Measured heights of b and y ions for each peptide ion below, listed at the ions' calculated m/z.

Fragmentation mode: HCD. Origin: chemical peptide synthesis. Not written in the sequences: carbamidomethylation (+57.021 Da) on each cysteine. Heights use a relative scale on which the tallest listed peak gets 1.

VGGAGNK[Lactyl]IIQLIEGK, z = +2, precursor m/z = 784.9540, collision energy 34
MZ=147.1128|INT=0.21 "y1+"
MZ=157.0972|INT=0.19 "b2+"
MZ=204.1343|INT=0.67 "y2+"
MZ=214.1186|INT=0.54 "b3+"
MZ=285.1557|INT=0.09 "b4+"
MZ=333.1768|INT=0.74 "y3+"
MZ=342.1772|INT=0.02 "b5+"
MZ=446.2609|INT=0.58 "y4+"
MZ=456.2201|INT=0.15 "b6+"
MZ=557.3475|INT=0.03 "y9++"
MZ=559.3450|INT=0.48 "y5+"
MZ=656.3362|INT=0.19 "b7+"
MZ=687.4036|INT=0.49 "y6+"
MZ=769.4203|INT=0.14 "b8+"
MZ=800.4876|INT=1.00 "y7+"
MZ=882.5043|INT=0.06 "b9+"
MZ=913.5717|INT=0.81 "y8+"
MZ=1010.5629|INT=0.08 "b10+"
MZ=1113.6877|INT=0.32 "y9+"
MZ=1123.6470|INT=0.08 "b11+"
MZ=1227.7307|INT=0.11 "y10+"
MZ=1284.7522|INT=0.34 "y11+"
MZ=1355.7893|INT=0.03 "y12+"
MZ=1412.8108|INT=0.04 "y13+"
MZ=1469.8323|INT=0.05 "y14+"

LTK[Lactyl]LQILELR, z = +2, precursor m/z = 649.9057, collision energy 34
MZ=175.1190|INT=0.34 "y1+"
MZ=215.1390|INT=0.08 "b2+"
MZ=288.2030|INT=0.27 "y2+"
MZ=385.2445|INT=0.06 "b6++"
MZ=415.2551|INT=0.19 "b3+"
MZ=417.2456|INT=0.15 "y3+"
MZ=528.3392|INT=0.04 "b4+"
MZ=530.3297|INT=0.29 "y4+"
MZ=542.8398|INT=0.02 "y8++"
MZ=593.3637|INT=0.02 "y9++"
MZ=643.4138|INT=0.38 "y5+"
MZ=656.3978|INT=0.02 "b5+"
MZ=769.4818|INT=0.02 "b6+"
MZ=771.4723|INT=0.85 "y6+"
MZ=884.5564|INT=1.00 "y7+"
MZ=1084.6725|INT=0.48 "y8+"
MZ=1185.7201|INT=0.11 "y9+"

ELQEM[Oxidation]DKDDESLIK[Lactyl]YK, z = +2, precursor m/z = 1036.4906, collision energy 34
MZ=147.1128|INT=0.32 "y1+"
MZ=243.1339|INT=0.11 "b2+"
MZ=310.1761|INT=0.70 "y2+"
MZ=371.1925|INT=0.13 "b3+"
MZ=500.2351|INT=0.09 "b4+"
MZ=510.2922|INT=1.00 "y3+"
MZ=623.3763|INT=0.17 "y4+"
MZ=736.4603|INT=0.09 "y5+"
MZ=823.4924|INT=0.16 "y6+"
MZ=952.5350|INT=0.08 "y7+"
MZ=1067.5619|INT=0.11 "y8+"
MZ=1182.5889|INT=0.21 "y9+"
MZ=1310.6838|INT=0.09 "y10+"
MZ=1336.5209|INT=0.16 "b11+"

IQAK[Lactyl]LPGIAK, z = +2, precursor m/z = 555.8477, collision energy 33
MZ=147.1128|INT=0.07 "y1+"
MZ=218.1499|INT=0.14 "y2+"
MZ=242.1499|INT=0.33 "b2+"
MZ=243.1577|INT=0.03 "y5++"
MZ=313.1870|INT=0.08 "b3+"
MZ=331.2340|INT=0.03 "y3+"
MZ=388.2554|INT=0.04 "y4+"
MZ=390.7343|INT=0.01 "b7++"
MZ=399.7578|INT=0.02 "y7++"
MZ=435.2764|INT=0.02 "y8++"
MZ=485.3082|INT=1.00 "y5+"
MZ=499.3057|INT=0.02 "y9++"
MZ=513.3031|INT=0.05 "b4+"
MZ=598.3923|INT=0.29 "y6+"
MZ=626.3872|INT=0.01 "b5+"
MZ=723.4399|INT=0.03 "b6+"
MZ=780.4614|INT=0.02 "b7+"
MZ=798.5084|INT=0.15 "y7+"
MZ=869.5455|INT=0.68 "y8+"
MZ=997.6041|INT=0.05 "y9+"

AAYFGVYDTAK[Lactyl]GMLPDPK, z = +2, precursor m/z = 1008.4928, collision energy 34
MZ=143.0815|INT=0.06 "b2+"
MZ=147.1128|INT=0.48 "y1+"
MZ=244.1656|INT=1.00 "y2+"
MZ=306.1448|INT=0.24 "b3+"
MZ=359.1925|INT=0.05 "y3+"
MZ=456.2453|INT=0.37 "y4+"
MZ=510.2347|INT=0.09 "b5+"
MZ=569.3293|INT=0.15 "y5+"
MZ=609.3031|INT=0.04 "b6+"
MZ=700.3698|INT=0.05 "y6+"
MZ=757.3913|INT=0.24 "y7+"
MZ=957.5074|INT=0.12 "y8+"
MZ=1028.5444|INT=0.07 "y9+"
MZ=1129.5922|INT=0.13 "y10+"
MZ=1244.6191|INT=0.16 "y11+"
MZ=1407.6825|INT=0.28 "y12+"
MZ=1563.7723|INT=0.11 "y14+"

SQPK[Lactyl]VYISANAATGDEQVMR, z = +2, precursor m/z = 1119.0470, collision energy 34
MZ=175.1190|INT=0.57 "y1+"
MZ=216.0979|INT=0.26 "b2+"
MZ=513.2667|INT=0.18 "b4+"
MZ=662.3290|INT=0.46 "y5+"
MZ=935.4251|INT=0.14 "y8+"
MZ=1006.4622|INT=0.22 "y9+"
MZ=1075.5310|INT=0.13 "y19++"
MZ=1077.4994|INT=0.16 "y10+"
MZ=1191.5422|INT=0.25 "y11+"
MZ=1262.5793|INT=0.50 "y12+"
MZ=1349.6115|INT=1.00 "y13+"
MZ=1462.6954|INT=0.49 "y14+"
MZ=1625.7588|INT=0.73 "y15+"
MZ=1724.8273|INT=0.32 "y16+"

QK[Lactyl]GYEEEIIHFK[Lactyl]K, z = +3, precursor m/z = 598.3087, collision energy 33
MZ=147.1128|INT=0.30 "y1+"
MZ=316.1818|INT=0.36 "y4++"
MZ=329.1819|INT=0.11 "b2+"
MZ=347.2289|INT=0.44 "y2+"
MZ=372.7238|INT=0.12 "y5++"
MZ=429.2658|INT=0.10 "y6++"
MZ=493.7871|INT=0.08 "y7++"
MZ=494.2973|INT=0.66 "y3+"
MZ=558.3084|INT=0.09 "y8++"
MZ=622.8297|INT=0.16 "y9++"
MZ=631.3562|INT=1.00 "y4+"
MZ=678.3093|INT=0.06 "b5+"
MZ=704.3614|INT=0.06 "y10++"
MZ=732.8721|INT=0.30 "y11++"
MZ=744.4403|INT=0.66 "y5+"
MZ=807.3519|INT=0.07 "b6+"
MZ=857.5244|INT=0.26 "y6+"
MZ=936.3945|INT=0.08 "b7+"
MZ=986.5670|INT=0.29 "y7+"
MZ=1115.6095|INT=0.24 "y8+"
MZ=1244.6521|INT=0.16 "y9+"
MZ=1407.7155|INT=0.04 "y10+"